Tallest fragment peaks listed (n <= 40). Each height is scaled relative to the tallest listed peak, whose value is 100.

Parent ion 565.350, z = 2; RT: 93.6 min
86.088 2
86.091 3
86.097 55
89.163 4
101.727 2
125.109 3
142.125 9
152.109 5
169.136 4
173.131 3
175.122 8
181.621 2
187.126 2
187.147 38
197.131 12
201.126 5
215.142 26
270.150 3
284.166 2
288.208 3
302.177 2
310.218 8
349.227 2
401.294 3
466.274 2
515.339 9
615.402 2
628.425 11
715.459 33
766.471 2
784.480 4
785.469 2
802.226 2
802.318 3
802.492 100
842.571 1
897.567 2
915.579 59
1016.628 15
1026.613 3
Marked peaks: 175.122: y1 +R; 288.208: y2 +L; 401.294: y3 +L; 515.339: y4 +N; 628.425: y5 +L; 715.459: y6 +S; 802.492: y7 +S; 915.579: y8 +I; 1016.628: y9 +T; 215.142: b2 +LT; 349.227: y6-H2O++; 784.480: y7-H2O; 785.469: y7-NH3; 897.567: y8-H2O; 197.131: b2-H2O; 310.218: b3-H2O; 187.147: a2; 173.131: int. IS-CO; 201.126: int. IS; 284.166: int. TIS-H2O; 302.177: int. TIS; 86.097: immonium L/I
Likeliest peptide: LTISSLNLLR, probability 99%
Mods: none
Monoisotopic mass: 1128.6867 Da
Share of listed intensity explained: 88%
Backbone bonds with an ion: 9 of 9
Neutral mass: 1128.685 Da

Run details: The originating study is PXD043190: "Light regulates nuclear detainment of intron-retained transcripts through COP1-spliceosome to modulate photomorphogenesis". Sample origin: Arabidopsis thaliana. Sample details: genotype: DCS3 overexpression (HA tag); treatment: immunoprecipitation bait DCS3 (HA tag). The proteins were cleaved with trypsin. Spectra were recorded on Orbitrap Fusion using HCD fragmentation.